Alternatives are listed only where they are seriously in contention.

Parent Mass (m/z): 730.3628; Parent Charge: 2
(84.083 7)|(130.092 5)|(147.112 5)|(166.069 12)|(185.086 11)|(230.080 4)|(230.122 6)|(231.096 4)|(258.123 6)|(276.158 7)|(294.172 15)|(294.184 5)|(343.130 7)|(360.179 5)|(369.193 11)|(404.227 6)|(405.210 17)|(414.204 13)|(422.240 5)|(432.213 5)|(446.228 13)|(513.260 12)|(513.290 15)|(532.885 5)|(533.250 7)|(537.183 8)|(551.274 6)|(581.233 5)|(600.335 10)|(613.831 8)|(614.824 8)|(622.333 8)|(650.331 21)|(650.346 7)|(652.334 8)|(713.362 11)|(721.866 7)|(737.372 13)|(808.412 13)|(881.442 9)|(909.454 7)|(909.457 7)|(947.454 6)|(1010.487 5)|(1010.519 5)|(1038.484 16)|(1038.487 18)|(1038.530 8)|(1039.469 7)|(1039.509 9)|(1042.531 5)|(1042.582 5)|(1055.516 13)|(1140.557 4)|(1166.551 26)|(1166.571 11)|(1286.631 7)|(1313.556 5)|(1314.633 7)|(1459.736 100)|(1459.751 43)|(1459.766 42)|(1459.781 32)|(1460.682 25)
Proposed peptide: [+57.0215]-RAEVHSATEQFK
Conf.: uncertain, 60%
Could also be: RAE[+57.0215]VHSATEQFK (outside chance, 10%); anything else (outside chance, 30%)
The peaks do not settle the modification site.
Observed mass: 1458.711 Da
Matched peaks (top candidate): 147.112 [y1], 294.184 [y2], 422.240 [y3], 551.274 [y4], 652.334 [y5], 947.454 [y8], 414.204 [b3], 650.331 [b5], 737.372 [b6], 369.193 [b6²⁺], 808.412 [b7], 909.454 [b8], 1038.487 [b9], 1166.551 [b10], 404.227 [y3-H2O], 405.210 [y3-NH3], 360.179 [b6-H2O²⁺], 446.228 [b8-H2O²⁺], 721.866 [precursor-NH3²⁺], 1459.736 [precursor]

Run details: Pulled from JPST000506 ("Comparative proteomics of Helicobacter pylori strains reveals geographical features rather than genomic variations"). Sample details: organism: Helicobacter pylori. Digestion: trypsin.